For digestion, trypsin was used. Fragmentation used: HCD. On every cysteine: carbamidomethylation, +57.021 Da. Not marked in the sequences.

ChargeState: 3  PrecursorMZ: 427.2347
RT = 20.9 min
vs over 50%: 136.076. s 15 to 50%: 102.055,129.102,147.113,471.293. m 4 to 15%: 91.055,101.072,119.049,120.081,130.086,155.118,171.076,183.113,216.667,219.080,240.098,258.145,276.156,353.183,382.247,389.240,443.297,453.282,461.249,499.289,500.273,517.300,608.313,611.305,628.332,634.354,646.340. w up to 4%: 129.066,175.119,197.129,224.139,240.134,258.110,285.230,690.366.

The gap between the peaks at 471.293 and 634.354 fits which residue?
The distance between the peaks is 163.061, which fits the residue mass of tyrosine (Y), 163.063.

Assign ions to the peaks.
101.072 immonium Q | 102.055 immonium E | 129.102 y1-H2O | 130.086 y1-NH3 | 136.076 immonium Y | 147.113 y1 | 240.098 internal EQ-H2O | 258.110 internal EQ | 258.145 y2-H2O | 276.156 y2 | 285.230 a3 | 382.247 b4-H2O | 389.240 y3 | 443.297 a5 | 453.282 b5-H2O | 471.293 b5 | 499.289 y4-H2O | 500.273 y4-NH3 | 517.300 y4 | 628.332 y5-H2O | 634.354 b6 | 646.340 y5

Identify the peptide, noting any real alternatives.
KLASAYEQLEK (0.99)